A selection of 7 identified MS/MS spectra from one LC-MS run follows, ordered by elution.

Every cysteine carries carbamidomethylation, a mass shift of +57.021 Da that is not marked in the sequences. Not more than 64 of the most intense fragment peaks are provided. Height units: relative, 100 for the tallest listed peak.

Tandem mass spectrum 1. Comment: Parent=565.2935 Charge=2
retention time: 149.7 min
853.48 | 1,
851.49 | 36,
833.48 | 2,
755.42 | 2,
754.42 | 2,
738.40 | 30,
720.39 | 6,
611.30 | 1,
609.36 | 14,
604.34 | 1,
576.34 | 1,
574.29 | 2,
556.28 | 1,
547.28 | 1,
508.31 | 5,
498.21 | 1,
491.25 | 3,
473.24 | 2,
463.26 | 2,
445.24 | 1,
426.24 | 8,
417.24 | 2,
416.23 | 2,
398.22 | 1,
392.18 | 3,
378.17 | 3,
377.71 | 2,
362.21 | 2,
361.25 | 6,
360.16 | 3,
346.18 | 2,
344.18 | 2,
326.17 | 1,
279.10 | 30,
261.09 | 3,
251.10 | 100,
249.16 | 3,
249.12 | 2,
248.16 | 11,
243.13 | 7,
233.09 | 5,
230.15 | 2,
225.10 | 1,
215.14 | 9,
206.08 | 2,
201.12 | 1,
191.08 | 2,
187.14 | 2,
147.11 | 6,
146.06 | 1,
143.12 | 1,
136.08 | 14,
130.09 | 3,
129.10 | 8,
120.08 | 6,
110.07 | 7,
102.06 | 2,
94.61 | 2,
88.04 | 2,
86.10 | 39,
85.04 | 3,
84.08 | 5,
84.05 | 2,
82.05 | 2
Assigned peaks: 147.11 = y1 +K, 248.16 = y2 +T, 361.25 = y3 +L, 508.31 = y4 +F, 609.36 = y5 +T, 738.40 = y6 +E, 851.49 = y7 +L, 279.10 = b2 +DY, 392.18 = b3 +L, 129.10 = y1-18, 130.09 = y1-17, 230.15 = y2-18, 720.39 = y6-18, 833.48 = y7-18, 261.09 = b2-18, 88.04 = a1, 251.10 = a2, 556.28 = prec-18^2, 187.14 = int(LT-28), 215.14 = int(LT), 243.13 = int(LE), 249.12 = int(TF), 326.17 = int(LET-18), 344.18 = int(LET), 360.16 = int(ETF-18), 362.21 = int(TFL), 378.17 = int(ETF), 463.26 = int(TFLT), 491.25 = int(LETF), 84.05 = imm. E-18, 84.08 = imm. K-17, 86.10 = imm. L/I, 102.06 = imm. E, 120.08 = imm. F, 136.08 = imm. Y
Possible peptides: {"DYLETFLTK": "almost certain, 99%"}
Mods: none
Order not fixed by the main ion series: D1-Y2

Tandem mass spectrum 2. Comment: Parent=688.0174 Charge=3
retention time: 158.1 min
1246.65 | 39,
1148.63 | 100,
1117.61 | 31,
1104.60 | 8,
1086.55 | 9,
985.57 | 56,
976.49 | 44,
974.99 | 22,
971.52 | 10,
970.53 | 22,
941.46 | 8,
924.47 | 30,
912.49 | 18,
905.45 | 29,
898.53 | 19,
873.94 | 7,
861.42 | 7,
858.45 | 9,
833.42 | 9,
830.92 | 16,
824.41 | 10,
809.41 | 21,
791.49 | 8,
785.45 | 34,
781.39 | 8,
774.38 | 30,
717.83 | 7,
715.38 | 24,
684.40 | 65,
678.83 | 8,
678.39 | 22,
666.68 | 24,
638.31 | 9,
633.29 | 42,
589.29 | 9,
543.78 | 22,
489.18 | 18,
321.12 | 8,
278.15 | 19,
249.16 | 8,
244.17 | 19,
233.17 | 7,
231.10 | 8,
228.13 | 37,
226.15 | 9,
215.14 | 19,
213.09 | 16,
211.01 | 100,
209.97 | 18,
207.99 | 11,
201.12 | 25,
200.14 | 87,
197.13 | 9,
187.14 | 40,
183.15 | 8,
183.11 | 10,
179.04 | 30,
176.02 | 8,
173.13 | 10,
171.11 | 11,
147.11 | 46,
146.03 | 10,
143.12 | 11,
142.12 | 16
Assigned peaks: 147.11 = y1 +K, 278.15 = y2 +M, 633.29 = y5 +PEE, 1086.55 = y9, 543.78 = y9^2, 905.45 = b7, 976.49 = b8 +A, 715.38 = b12^2, 912.49 = b8-64, 666.68 = prec-64^3
Possible peptides: {"[+42.0106]-M[+15.9949]FRIEGLAPKLDPEEMK": "highly likely, 90%"}
Mods: acetylation on the N-terminus and oxidation on M1
Order not fixed by the main ion series: M1-L7, P9-D12, P13-E15

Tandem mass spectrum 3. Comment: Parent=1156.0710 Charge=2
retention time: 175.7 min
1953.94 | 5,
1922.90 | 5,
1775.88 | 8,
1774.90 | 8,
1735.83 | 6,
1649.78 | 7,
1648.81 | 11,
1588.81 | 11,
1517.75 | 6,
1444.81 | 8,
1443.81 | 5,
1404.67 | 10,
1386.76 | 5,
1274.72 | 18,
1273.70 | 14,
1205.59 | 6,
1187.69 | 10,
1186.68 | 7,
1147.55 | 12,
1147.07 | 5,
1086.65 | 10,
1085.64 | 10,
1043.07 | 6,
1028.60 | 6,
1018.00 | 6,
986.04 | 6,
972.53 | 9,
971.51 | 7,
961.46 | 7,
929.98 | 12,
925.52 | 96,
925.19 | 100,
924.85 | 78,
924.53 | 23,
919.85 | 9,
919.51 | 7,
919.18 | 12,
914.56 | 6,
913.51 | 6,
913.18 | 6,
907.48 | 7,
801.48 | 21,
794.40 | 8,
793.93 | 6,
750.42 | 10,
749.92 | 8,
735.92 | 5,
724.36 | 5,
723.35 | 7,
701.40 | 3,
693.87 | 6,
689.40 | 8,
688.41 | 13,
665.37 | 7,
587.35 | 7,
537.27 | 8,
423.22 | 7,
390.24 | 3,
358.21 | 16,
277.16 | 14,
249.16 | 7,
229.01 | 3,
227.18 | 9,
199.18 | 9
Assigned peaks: 423.22 = y3 +FEK, 537.27 = y4 +N, 723.35 = y5 +W, 907.48 = y7 +IA, 1648.81 = y13, 1735.83 = y14 +S, 961.46 = y15^2 +W, 1018.00 = y16^2 +I, 277.16 = b2 +YI, 390.24 = b3 +I, 1404.67 = b11, 1517.75 = b12 +I, 1588.81 = b13 +A, 1774.90 = b14 +W, 249.16 = a2, 1147.07 = prec-18^2, 1147.55 = prec-17^2
Possible peptides: {"YIIWSPVCRNDIAWNFEK": "almost certain, 99%"}
Mods: only the fixed ones
Order not fixed by the main ion series: Y1-I2, P6-D11, F16-K18

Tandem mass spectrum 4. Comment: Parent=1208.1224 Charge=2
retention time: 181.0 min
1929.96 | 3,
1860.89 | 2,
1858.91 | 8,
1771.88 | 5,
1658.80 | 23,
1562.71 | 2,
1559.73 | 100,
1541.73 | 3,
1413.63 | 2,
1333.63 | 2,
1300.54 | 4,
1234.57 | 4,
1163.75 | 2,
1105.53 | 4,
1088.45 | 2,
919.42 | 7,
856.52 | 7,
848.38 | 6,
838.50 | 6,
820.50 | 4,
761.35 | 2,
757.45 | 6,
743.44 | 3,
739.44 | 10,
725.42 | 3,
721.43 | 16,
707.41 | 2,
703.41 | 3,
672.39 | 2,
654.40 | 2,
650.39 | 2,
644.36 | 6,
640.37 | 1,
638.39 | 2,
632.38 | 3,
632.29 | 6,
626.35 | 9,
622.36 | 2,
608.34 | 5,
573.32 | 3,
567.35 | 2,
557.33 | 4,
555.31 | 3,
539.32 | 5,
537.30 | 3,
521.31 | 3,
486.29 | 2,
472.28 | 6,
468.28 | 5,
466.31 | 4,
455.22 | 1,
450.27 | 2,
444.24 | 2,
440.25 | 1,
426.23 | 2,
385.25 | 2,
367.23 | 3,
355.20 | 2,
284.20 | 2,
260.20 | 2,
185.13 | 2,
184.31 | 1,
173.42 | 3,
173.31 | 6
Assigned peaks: 260.20 = y2 +LK, 472.28 = y4 +PD, 761.35 = y6 +EC, 848.38 = y7 +S, 919.42 = y8 +A, 1105.53 = y10 +SV, 1234.57 = y11 +E, 1333.63 = y12 +V, 1559.73 = y14 +PE, 1658.80 = y15 +V, 1771.88 = y16 +L, 1858.91 = y17 +S, 1929.96 = y18 +A, 185.13 = b2 +AI, 284.20 = b3 +V, 385.25 = b4 +T, 486.29 = b5 +T, 557.33 = b6 +A, 644.36 = b7 +S, 757.45 = b8 +L, 856.52 = b9 +V, 1541.73 = y14-18, 367.23 = b4-18, 468.28 = b5-18, 539.32 = b6-18, 626.35 = b7-18, 739.44 = b8-18, 838.50 = b9-18, 455.22 = int(PEVE)
Possible peptides: {"AIVTTASLVPEVESVASECPDLK": "almost certain, 99%"}
Mods: only the fixed ones
Order not fixed by the main ion series: A1-I2, P10-E11, S14-V15, E18-C19, P20-D21, L22-K23

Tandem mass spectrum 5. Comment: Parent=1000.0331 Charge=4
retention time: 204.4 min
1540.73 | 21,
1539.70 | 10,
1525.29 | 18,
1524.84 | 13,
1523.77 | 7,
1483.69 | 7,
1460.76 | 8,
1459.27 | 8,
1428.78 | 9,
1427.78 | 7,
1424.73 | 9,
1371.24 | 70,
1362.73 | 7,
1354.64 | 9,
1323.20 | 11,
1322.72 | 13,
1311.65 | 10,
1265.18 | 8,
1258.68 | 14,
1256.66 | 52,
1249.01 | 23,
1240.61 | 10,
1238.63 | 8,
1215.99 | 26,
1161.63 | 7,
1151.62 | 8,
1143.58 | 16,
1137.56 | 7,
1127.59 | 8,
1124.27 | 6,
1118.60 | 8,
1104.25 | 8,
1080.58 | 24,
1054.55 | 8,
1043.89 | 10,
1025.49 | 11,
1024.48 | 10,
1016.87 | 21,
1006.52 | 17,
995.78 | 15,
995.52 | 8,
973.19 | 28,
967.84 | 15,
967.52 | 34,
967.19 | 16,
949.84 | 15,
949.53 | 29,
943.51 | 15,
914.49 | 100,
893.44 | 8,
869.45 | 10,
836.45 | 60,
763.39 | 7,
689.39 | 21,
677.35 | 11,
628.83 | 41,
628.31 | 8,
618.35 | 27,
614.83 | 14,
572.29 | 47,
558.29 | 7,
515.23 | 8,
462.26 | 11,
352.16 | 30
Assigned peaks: 462.26 = y4, 618.35 = y6 +GV, 689.39 = y7 +A, 836.45 = y8 +F, 949.53 = y9 +I, 1080.58 = y10 +M, 1151.62 = y11 +A, 1322.72 = y25^2, 1371.24 = y26^2 +P, 914.49 = y26^3, 1427.78 = y27^2 +L, 1161.63 = y32^3, 1215.99 = y33^3 +Y, 1249.01 = y34^3 +V, 352.16 = b3 +DHV, 515.23 = b4 +Y, 628.31 = b5 +L, 869.45 = b7 +QL, 1006.52 = b8 +H, 1143.58 = b9 +H, 572.29 = b9^2, 1256.66 = b10 +L, 628.83 = b10^2, 677.35 = b11^2 +P, 1265.18 = b22^2, 1459.27 = b26^2, 973.19 = b26^3, 1016.87 = b27^3 +M, 1054.55 = b28^3 +I, 1362.73 = y26-17^2, 995.52 = prec-18^4, 995.78 = prec-17^4
Possible peptides: {"DHVYLQLHHLPPEQLATRLPGISETAMIFAGVDVTK": "highly likely, 90%"}
Mods: none
Order not fixed by the main ion series: D1-H2, Q6-L7, P12-I22, S23-T25, G31-V32, D33-K36

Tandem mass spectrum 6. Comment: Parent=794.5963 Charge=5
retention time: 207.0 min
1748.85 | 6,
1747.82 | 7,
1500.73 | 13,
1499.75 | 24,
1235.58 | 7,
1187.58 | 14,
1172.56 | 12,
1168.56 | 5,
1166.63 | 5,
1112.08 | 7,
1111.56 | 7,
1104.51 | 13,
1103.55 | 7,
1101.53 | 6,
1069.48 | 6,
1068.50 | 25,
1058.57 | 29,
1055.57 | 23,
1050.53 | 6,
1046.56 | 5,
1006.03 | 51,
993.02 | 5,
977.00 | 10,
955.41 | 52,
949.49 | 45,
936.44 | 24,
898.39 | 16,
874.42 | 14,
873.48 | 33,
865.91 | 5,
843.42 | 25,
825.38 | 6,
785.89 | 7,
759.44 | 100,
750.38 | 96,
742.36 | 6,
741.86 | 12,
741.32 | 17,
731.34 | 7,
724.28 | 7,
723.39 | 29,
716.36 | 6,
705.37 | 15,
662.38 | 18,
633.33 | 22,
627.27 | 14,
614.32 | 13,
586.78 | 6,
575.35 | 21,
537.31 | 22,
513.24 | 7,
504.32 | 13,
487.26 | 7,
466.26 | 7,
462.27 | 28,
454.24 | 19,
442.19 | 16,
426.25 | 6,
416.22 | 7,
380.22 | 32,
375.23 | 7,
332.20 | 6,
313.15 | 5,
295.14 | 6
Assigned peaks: 375.23 = y3 +SIR, 462.27 = y4 +S, 575.35 = y5 +L, 662.38 = y6 +S, 759.44 = y7 +P, 380.22 = y7^2, 873.48 = y8 +N, 1058.57 = y10 +GQ, 1499.75 = y14, 750.38 = y14^2, 843.42 = y15^2 +W, 977.00 = y18^2 +PVA, 1111.56 = y21^2 +PAT, 332.20 = b3 +LFA, 633.33 = b6 +TEA, 936.44 = b9 +TSD, 1235.58 = b11 +WL, 1747.82 = b16, 741.86 = y14-17^2, 716.36 = b7-18, 1104.51 = b10-18, 295.14 = int(PSQ-18), 313.15 = int(PSQ), 442.19 = int(PSQE), 454.24 = int(PVAW), 466.26 = int(PATPV), 537.31 = int(PATPVA), 627.27 = int(PSQEGQ)
Possible peptides: {"LFATEATSDWLNANNVPATPVAWPSQEGQNPSLSSIR": "highly likely, 90%"}
Mods: none
Order not fixed by the main ion series: L1-A3, T4-A6, T7-D9, W10-L11, N12-V16, P17-T19, P20-A22, P24-E27, G28-Q29, S35-R37

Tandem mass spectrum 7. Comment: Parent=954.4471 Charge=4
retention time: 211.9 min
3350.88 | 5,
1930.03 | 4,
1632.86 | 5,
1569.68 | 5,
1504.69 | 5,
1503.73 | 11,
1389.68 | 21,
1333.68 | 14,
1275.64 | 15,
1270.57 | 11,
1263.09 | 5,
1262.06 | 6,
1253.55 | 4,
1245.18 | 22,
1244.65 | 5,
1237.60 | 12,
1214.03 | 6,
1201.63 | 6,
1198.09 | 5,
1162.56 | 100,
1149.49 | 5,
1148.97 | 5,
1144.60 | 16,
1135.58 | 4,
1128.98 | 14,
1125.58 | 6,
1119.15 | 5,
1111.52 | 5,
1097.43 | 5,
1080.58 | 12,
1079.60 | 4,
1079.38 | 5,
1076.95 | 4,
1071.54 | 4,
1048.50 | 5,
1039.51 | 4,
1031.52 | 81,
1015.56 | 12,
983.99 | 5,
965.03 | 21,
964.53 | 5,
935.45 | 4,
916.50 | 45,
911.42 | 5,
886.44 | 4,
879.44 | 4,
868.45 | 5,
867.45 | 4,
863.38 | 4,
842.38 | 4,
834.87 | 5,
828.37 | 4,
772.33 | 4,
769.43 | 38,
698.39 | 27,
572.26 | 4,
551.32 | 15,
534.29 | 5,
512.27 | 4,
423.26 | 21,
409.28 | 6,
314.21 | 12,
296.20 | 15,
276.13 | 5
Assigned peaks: 423.26 = y3 +YIK, 551.32 = y4 +Q, 698.39 = y5 +F, 769.43 = y6 +A, 916.50 = y7 +F, 1031.52 = y8 +D, 1162.56 = y9 +M, 1275.64 = y10 +L, 1389.68 = y12 +GG, 1503.73 = y13 +N, 314.21 = b3 +LIS, 1270.57 = b24^2, 534.29 = y4-17, 296.20 = b3-18, 409.28 = b4-18, 867.45 = b8-18, 868.45 = b8-17, 1079.60 = b10-18, 1262.06 = b24-17^2, 276.13 = int(FQ)
Possible peptides: {"LISLSEQNLVDCSHAQGNQGCNGGLMDFAFQYIK": "highly likely, 90%"}
Mods: only the fixed ones
Order not fixed by the main ion series: L1-S3, L4-C21, Y32-K34

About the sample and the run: Sample: Mus musculus. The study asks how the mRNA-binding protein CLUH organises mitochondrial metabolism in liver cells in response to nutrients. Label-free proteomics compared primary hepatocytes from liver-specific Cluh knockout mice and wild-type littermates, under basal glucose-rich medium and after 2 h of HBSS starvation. Conditions of this sample: material: primary hepatocytes; genotype: liver-specific Cluh knockout. Peptides were generated by digestion with trypsin. Note that the data were acquired on Q Exactive with HCD fragmentation.